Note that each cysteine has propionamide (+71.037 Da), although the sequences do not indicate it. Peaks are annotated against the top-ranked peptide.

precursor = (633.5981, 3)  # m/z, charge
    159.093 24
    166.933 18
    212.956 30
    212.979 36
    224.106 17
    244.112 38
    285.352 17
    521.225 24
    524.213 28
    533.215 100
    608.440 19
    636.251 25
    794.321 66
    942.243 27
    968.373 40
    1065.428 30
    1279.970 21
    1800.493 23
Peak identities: [(521.225, "y5"), (636.251, "y6"), (794.321, "y8"), (968.373, "y9"), (1065.428, "y10"), (533.215, "y10^2"), (524.213, "y10-18^2"), (159.093, "imm(W)")]
Peptide: WSTTETGAPCGTDDSSGR, probable
Elemental formula: C75H115N23O33S | Precursor mass error: -1.2 ppm | Bonds covered: 5 of 17 | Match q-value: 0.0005 | Source protein: Gamma-glutamylaminecyclotransferase (GGACT, Q0VFX9) | Protein's organism: Bos taurus

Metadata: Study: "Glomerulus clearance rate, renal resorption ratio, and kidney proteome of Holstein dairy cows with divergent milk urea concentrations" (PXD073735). The sample was prepared from Bos taurus. Recorded for this sample: strain: German Holstein; material: kidney cortex and medulla; medium: total mixed ration, 15% crude protein. The peptides result from digestion with trypsin. Spectra from Q Exactive HF.